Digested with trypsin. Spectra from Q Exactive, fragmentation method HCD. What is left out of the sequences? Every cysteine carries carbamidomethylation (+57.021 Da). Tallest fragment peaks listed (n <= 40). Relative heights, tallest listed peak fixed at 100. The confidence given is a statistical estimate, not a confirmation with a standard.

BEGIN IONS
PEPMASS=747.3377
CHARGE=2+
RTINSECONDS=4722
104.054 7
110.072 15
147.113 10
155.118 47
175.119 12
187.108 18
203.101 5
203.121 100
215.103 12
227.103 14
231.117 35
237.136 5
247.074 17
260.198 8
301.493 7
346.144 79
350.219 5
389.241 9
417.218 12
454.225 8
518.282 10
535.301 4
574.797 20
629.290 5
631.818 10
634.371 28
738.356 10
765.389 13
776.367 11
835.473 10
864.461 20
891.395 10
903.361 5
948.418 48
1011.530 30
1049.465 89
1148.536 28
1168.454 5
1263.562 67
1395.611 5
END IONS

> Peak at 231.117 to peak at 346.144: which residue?
The observed gap, 115.027, agrees with the residue mass of aspartate (D), 115.027.

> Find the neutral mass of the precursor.
Multiplying (m/z − 1.00728) by 2 gives a neutral mass of 1492.661 Da.

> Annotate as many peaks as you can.
y1 at 147.113 | y2 at 260.198 | y3 at 389.241 | y4 at 518.282 | y6 at 776.367 | y7 at 891.395 | y8 at 948.418 | y9 at 1049.465 | y10 at 1148.536 | y11 at 1263.562 | b2 at 231.117 | b3 at 346.144 | a2 at 203.121 | DV-CO internal at 187.108 | DV internal at 215.103 | MD internal at 247.074 | imm(M) at 104.054

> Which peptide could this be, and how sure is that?
VMDVTGDEEEEIK
Conf.: 0.99
Other possibilities: n/a